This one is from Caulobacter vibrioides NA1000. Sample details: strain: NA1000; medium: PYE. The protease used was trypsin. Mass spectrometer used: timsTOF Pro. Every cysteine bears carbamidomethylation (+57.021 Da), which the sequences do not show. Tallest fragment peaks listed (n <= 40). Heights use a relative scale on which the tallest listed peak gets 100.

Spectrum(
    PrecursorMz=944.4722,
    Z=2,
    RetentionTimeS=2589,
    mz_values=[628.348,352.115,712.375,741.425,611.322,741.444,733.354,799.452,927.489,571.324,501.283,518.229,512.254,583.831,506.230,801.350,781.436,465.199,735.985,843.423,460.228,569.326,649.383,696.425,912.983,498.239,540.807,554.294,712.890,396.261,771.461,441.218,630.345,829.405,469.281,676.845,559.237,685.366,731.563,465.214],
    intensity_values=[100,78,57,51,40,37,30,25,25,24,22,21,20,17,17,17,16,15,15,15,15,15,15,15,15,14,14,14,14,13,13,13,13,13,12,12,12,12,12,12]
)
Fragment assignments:
mz,ion
352.115,y3
465.199,y4
518.229,y5-H2O
Matches:
  VPVLVDAGVGTASDAAIGM[Oxidation]E, probability 60%
Precursor neutral mass: 1886.930 Da